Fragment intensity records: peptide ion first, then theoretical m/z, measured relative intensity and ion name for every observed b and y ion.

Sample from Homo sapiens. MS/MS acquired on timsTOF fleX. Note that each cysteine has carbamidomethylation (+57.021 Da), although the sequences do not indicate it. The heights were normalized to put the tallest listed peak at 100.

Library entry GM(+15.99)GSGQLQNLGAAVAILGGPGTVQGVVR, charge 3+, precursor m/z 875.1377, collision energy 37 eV
485.277   100 y10++
456.767   93 y9++
969.548   66 y10
1026.569   61 y11
558.336   56 y5
912.526   51 y9
1139.653   34 y12
1371.669   11 b15
815.473   10 y8

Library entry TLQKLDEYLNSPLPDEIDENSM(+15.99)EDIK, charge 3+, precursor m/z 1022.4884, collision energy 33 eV
775.830   100 y13++
552.800   98 b9++
701.864   91 b12++
924.414   86 y16++
1096.446   84 y9
864.446   82 b15++
880.898   77 y15++
1119.510   77 y19++
504.266   68 y4
1184.031   62 y20++
260.197   56 y2
1218.636   45 b10
699.404   44 b6
852.377   39 y7
1515.805   30 b13
1107.544   26 b19++
1164.566   26 b20++
1338.573   25 y11
758.406   13 b13++
928.967   10 b16++
1482.705   10 y25++

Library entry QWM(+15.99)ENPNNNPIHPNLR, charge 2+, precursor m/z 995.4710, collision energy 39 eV
402.246   100 y3
636.358   81 y5
499.299   32 y4
846.494   23 y7
1188.623   15 y10

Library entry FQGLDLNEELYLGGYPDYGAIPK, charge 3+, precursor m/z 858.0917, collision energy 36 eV
860.451   100 y8
430.729   72 y8++
1080.536   70 y10
917.436   59 b8
1159.563   59 b10
1137.557   56 y11
512.261   54 y9++
1046.479   54 b9
485.308   51 y5
625.824   51 y12++
561.267   48 b5
763.398   40 y7
1322.626   37 b11
1250.642   33 y12
1023.515   23 y9
1492.732   23 b13
648.372   12 y6

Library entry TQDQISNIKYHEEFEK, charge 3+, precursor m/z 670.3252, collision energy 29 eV
890.431   100 y14++
345.140   58 b3
712.346   44 y11++
552.266   39 y4
768.888   36 y12++
818.368   36 y6
473.199   33 b4
832.918   31 y13++
1109.526   29 y8
586.283   28 b5
954.460   21 y15++
981.431   18 y7
673.315   15 b6
681.309   7 y5

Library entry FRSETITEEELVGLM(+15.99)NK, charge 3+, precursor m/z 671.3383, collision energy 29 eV
418.219   100 b7++
578.297   93 y5
677.365   86 y6
524.771   82 y9++
668.325   82 b11++
611.783   72 b10++
734.383   72 b6
717.859   58 b12++
521.275   50 y4
408.191   49 y3
1093.516   48 b9
835.431   47 b7
964.473   46 b8
919.492   38 y8
802.912   24 b14++
790.449   20 y7
621.299   14 b5
1048.534   13 y9
1222.559   10 b10

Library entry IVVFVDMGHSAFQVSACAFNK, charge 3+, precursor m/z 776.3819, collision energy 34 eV
1008.459   100 y18++
934.925   69 y17++
512.748   60 y9++
827.877   60 y15++
459.297   59 b4
885.390   58 y16++
399.184   51 y7++
578.795   50 b11++
716.358   49 b13++
896.429   49 y8
479.261   46 y4
1171.556   46 y10
797.361   40 y7
1057.993   38 y19++
710.329   32 y6
558.365   18 b5
1303.650   9 b12

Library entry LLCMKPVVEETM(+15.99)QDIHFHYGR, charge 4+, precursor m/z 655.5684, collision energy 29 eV
408.699   100 y6++
839.868   85 y13++
532.263   79 y4
535.790   78 b9++
987.462   72 y16++
710.825   69 y11++
679.331   56 y5
929.474   46 y7
775.346   45 y12++
941.531   24 b8
816.390   15 y6

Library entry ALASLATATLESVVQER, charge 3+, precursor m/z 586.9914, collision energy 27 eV
717.389   100 y6
432.220   72 y3
531.289   57 y4
652.346   52 y12++
787.923   44 y15++
527.319   43 b6
846.432   40 y7
1129.610   38 b12
1232.648   38 y11
423.719   38 y7++
628.366   36 b7
752.404   36 y14++
456.282   35 b5
630.357   34 y5
959.516   34 y8
1060.563   33 y9
699.404   32 b8
343.198   26 b4
800.451   22 b9
1042.578   14 b11
530.785   12 y9++
1131.600   6 y10
913.535   6 b10

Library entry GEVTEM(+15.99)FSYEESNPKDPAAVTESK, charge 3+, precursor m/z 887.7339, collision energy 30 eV
387.187   100 b4
926.434   80 y17++
802.430   69 y8
999.968   67 y18++
1138.007   67 y20++
1405.546   64 b12
663.265   55 b6
628.828   52 y12++
897.366   51 b8
1073.486   50 y19++
810.334   36 b7
1188.531   22 y21++
516.230   11 b5

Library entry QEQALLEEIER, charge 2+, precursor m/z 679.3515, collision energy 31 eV
570.288   100 b5
683.372   98 b6
546.288   95 y4
675.331   87 y5
972.536   80 y8
1100.595   80 y9
788.415   74 y6
304.162   69 y2
901.499   66 y7
386.167   61 b3

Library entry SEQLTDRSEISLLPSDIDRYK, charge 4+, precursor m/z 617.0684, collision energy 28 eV
458.225   100 b4
415.704   71 b7++
993.500   69 y8
497.254   62 y8++
680.341   59 b12++
710.396   52 y12++
523.741   51 b9++
653.854   50 y11++
694.388   48 y5
581.304   42 y4
809.415   40 y6
896.447   36 y7
345.140   32 b3
623.799   32 b11++
559.272   18 b5
830.400   18 b7
917.432   8 b8
1004.521   8 y17++
1046.475   8 b9

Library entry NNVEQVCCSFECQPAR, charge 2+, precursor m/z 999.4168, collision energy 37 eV
684.331   100 b6
328.162   88 b3
343.209   71 y3
471.267   71 y4
585.263   70 b5
760.341   70 y6
631.298   63 y5
1413.571   58 y11
457.204   54 b4
994.441   53 y8
1154.472   41 y9
1004.392   35 b8
907.409   33 y7
1314.502   29 y10
1670.672   21 y13
1655.625   8 b13
844.362   7 b7
1091.424   7 b9

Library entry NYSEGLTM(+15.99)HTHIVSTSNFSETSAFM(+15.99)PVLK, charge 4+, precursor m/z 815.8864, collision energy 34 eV
603.353   100 y5
750.422   87 y6
1018.463   86 b18++
821.459   76 y7
887.907   69 b16++
1177.024   56 b21++
1049.436   54 b9
365.146   52 b3
505.273   52 y9++
793.867   51 b14++
375.715   50 y6++
908.491   48 y8
613.310   46 y11++
844.391   46 b15++
1126.500   39 b20++
944.928   38 b17++
1061.979   38 b19++
494.188   38 b4
1329.593   34 b24++
1009.539   33 y9
1138.581   32 y10
456.318   27 y4
644.275   22 b11++
1225.613   22 y11
1150.483   8 b10